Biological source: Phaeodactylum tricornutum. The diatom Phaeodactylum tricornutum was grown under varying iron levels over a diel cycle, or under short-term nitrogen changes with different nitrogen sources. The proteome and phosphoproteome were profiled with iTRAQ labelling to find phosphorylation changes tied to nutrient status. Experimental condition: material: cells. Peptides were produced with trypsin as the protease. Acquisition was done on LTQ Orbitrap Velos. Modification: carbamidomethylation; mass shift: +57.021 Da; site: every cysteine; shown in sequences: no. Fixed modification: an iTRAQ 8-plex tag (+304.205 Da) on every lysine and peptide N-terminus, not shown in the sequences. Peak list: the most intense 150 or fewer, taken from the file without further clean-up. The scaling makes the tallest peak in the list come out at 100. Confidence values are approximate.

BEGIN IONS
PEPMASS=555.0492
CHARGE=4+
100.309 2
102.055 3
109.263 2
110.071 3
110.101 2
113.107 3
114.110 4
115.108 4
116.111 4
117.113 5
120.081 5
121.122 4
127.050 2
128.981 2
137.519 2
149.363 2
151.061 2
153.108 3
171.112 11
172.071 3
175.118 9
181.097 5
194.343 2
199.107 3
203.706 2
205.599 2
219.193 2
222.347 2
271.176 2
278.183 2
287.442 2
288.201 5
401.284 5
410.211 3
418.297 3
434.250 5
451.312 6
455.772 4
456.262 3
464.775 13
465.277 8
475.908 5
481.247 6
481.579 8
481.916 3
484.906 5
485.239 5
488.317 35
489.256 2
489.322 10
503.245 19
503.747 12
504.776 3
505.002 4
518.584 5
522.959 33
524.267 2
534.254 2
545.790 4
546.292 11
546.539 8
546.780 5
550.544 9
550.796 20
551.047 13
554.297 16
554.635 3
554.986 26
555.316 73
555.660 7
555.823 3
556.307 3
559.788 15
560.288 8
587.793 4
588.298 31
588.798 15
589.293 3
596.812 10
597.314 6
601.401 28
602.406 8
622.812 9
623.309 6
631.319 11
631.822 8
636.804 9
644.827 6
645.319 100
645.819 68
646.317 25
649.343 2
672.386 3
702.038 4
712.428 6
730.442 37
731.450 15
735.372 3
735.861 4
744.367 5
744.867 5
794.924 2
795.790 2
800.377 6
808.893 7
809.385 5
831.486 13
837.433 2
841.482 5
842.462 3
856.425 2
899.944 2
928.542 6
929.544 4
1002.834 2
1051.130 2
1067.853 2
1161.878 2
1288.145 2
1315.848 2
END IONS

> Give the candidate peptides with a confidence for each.
EGGRDGEIGNPTEISILR, probability 99%

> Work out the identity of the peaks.
* 102.055 = Imm-E
* 113.107 = reporter ion
* 114.110 = reporter ion
* 115.108 = reporter ion
* 116.111 = reporter ion
* 117.113 = reporter ion
* 121.122 = reporter ion
* 171.112 = internal IG
* 172.071 = internal GN
* 175.118 = y1
* 181.097 = internal PT-H2O
* 199.107 = internal PT
* 271.176 = y2-NH3
* 288.201 = y2
* 401.284 = y3
* 410.211 = b5++
* 434.250 = b1
* 455.772 = y8-H2O++
* 456.262 = y8-NH3++
* 464.775 = y8++
* 465.277 = y8++ isotope
* 488.317 = y4
* 489.322 = y4 isotope
* 503.245 = b7++
* 503.747 = b7++ isotope
* 550.544 = prec-H2O++++
* 550.796 = prec-NH3++++
* 551.047 = prec-NH3++++ isotope
* 559.788 = b8++
* 560.288 = b8++ isotope
* 588.298 = b9++
* 588.798 = b9++ isotope
* 601.401 = y5
* 602.406 = y5 isotope
* 636.804 = b10-NH3++
* 645.319 = b10++
* 645.819 = b10++ isotope
* 646.317 = b10++ 2nd isotope
* 712.428 = y6-H2O
* 730.442 = y6
* 731.450 = y6 isotope
* 735.372 = b12-H2O++
* 735.861 = b12-NH3++
* 744.367 = b12++
* 744.867 = b12++ isotope
* 800.377 = b13-NH3++
* 808.893 = b13++
* 831.486 = y7
* 856.425 = b14-H2O++
* 899.944 = b15-H2O++
* 928.542 = y8
* 929.544 = y8 isotope

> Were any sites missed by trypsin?
1, namely after R4.

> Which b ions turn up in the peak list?
b1, b5, b7, b8, b9, b10, b12 and b13.

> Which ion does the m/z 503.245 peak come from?
m/z: 503.245 | Ion: b7++ | Description: the first 7 residues (EGGRDGE), charge 2+

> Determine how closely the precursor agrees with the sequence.
Theory gives m/z 555.0499; the error is then -1.2 ppm.